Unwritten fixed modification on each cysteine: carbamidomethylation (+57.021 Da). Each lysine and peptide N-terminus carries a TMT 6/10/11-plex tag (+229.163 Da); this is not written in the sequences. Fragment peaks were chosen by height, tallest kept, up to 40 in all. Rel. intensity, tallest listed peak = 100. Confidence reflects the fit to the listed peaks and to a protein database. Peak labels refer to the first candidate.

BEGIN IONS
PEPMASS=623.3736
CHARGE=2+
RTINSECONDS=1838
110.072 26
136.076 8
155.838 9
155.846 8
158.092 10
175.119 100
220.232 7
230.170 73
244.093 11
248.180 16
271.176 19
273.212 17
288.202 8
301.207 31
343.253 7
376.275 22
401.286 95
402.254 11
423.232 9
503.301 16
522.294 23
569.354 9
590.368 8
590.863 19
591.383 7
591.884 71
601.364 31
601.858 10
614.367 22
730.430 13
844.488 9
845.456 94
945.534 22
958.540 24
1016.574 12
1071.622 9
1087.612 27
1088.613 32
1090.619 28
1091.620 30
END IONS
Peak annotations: y1+ +R (175.119) | y2+ +I (288.202) | y3+ +I (401.286) | y7+ (844.488) | y8+ +T (945.534) | b1+ +A (301.207) | b2+ +T (402.254) | b3+ +T (503.301) | b5+ +VQ (730.430) | b6+ +D (845.456) | b7+ +I (958.540) | b8+ +I (1071.622) | y1-NH3+ (158.092) | y2-NH3+ (271.176) | a1+ (273.212) | precursor-H2O++ (614.367) | int(QD) (244.093) | tag ion (230.170)
Interpretation: ATTVQDIIR
ID confidence: 99%
Modified residues: only the fixed ones
Chemical formula: C51[13C]4H97N14[15N]O17
Bond coverage: 7 of 8
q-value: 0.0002
Source protein: Uncharacterized protein (DQK91_09215, A0A6P1ZGH5)
Position in protein: 250-258
Neutral mass: 1244.733 Da
Residues the ladder does not order: V4-Q5

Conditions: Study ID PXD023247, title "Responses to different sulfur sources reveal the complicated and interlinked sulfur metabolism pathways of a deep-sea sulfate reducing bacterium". Sample species: Oceanidesulfovibrio marinus. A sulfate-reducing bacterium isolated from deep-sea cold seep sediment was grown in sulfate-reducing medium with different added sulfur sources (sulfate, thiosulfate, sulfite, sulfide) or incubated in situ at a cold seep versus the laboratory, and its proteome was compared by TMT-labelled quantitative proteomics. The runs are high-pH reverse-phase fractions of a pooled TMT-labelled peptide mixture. Recorded for this sample: run type: fraction series; strain: CS1; material: cells. Peptides were produced with trypsin as the protease. Run on Q Exactive Plus, fragmented with HCD.